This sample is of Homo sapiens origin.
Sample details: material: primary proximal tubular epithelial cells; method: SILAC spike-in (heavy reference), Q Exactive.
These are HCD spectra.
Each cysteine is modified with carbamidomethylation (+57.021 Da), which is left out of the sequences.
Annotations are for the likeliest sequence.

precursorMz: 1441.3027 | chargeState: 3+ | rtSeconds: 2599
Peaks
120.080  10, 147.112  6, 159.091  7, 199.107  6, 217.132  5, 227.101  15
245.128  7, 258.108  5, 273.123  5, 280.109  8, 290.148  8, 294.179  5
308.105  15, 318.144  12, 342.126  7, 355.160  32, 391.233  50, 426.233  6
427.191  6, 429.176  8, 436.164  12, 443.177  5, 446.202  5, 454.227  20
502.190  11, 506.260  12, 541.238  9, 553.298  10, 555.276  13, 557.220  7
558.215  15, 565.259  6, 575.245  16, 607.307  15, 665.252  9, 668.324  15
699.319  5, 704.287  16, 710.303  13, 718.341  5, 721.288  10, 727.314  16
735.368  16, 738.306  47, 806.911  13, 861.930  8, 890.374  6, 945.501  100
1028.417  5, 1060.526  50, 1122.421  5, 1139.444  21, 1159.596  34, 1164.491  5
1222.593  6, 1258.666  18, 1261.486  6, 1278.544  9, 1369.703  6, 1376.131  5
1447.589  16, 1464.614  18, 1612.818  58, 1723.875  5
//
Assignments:
147.112  y_1 +K
294.179  y_2 +F
391.233  y_3 +P
506.260  y_4 +D
607.307  y_5 +T
735.368  y_6 +Q
945.501  y_8 +PI
1060.526  y_9 +D
1159.596  y_10 +V
1258.666  y_11 +V
1612.818  y_14 +PEQ
806.911  y_14^2
1376.131  y_23^2
718.341  y_6-NH3
1369.703  y_12-NH3
861.930  y_15-H2O^2
199.107  internal PE-CO
217.132  internal PF-CO
227.101  internal PE
245.128  internal PF
258.108  internal QE
280.109  internal FC-CO
308.105  internal FC
342.126  internal PED
355.160  internal QPE
427.191  internal PNSQ
436.164  internal CFQ
443.177  internal PEDT
454.227  internal PEQV
541.238  internal PNSQN
553.298  internal PEQVV
555.276  internal PIQTD
557.220  internal PEDTN
668.324  internal PEQVVD
704.287  internal PEDTNF
727.314  internal PNSQNW
120.080  immonium F
159.091  immonium W
First choice: [Carbamyl]-M[Oxidation]AYQEYPNSQNWPEDTNFCFQPEQVVDPIQTDPFK
ID confidence: 0.90
Formula: C192H269N47O64S2; Calculated mass: 4320.8681 Da; Mass error: +4.2 ppm; Explained intensity: 70%; Bond coverage: 12 of 34; Protein match: Microtubule-associated protein 4 (MAP4, P27816); Protein positions: 108-142; Order not shown by the fragments: M1-W12, P13-Q21, P22-Q24, P28-I29